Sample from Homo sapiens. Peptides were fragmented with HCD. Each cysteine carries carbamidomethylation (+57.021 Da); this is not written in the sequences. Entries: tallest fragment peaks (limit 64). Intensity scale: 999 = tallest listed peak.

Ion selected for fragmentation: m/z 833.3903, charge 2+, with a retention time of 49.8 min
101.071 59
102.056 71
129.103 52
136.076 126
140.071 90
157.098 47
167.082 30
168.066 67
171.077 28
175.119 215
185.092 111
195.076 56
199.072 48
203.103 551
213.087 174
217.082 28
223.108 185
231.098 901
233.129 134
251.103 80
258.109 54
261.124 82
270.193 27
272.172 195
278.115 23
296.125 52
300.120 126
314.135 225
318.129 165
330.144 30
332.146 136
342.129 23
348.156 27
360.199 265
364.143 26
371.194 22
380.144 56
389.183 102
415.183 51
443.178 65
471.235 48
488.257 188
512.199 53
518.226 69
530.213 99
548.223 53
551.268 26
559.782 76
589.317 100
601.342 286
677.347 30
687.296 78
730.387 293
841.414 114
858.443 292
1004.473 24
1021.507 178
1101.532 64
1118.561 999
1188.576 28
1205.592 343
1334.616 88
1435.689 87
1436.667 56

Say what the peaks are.
y1 +R 175.119
y3 +GQ 360.199
y4 +Q 488.257
y5 +L 601.342
y6 +E 730.387
y7 +Q 858.443
y8 +Y 1021.507
y9 +P 1118.561
y9^2 559.782
y10 +S 1205.592
y12 +TE 1435.689
b2 +TE 231.098
b3 +T 332.146
b5 +ES 548.223
y4-NH3 471.235
y7-NH3 841.414
y8-NH3 1004.473
y9-NH3 1101.532
y9-NH3^2 551.268
y10-NH3 1188.576
b2-H2O 213.087
b3-H2O 314.135
b4-H2O 443.178
b5-H2O 530.213
a2 203.103
internal-SP-CO 157.098
internal-SP-H2O 167.082
internal-SP 185.092
internal-ES-H2O 199.072
internal-ES 217.082
internal-PY-CO 233.129
internal-QE 258.109
internal-PY 261.124
internal-TES-H2O 300.120
internal-TES 318.129
internal-SPY-H2O 330.144
internal-SPY 348.156
internal-QEL 371.194
internal-PYQ 389.183
internal-TESP 415.183
internal-PYQE 518.226
Imm-Q 101.071
Imm-E 102.056
Imm-Y 136.076

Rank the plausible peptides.
TETESPYQELQGQR [confident]

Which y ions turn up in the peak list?
y1, y3, y4, y5, y6, y7, y8, y9, y10 and y12.

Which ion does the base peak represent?
The peak at m/z 1118.561 belongs to y9, i.e. the last 9 residues (PYQELQGQR), charge 1+.

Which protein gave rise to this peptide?
TYRO protein tyrosine kinase-binding protein (TYROBP, O43914), residues 85 to 98.

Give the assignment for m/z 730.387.
m/z 730.387 = y6; the last 6 residues (ELQGQR), charge 1+.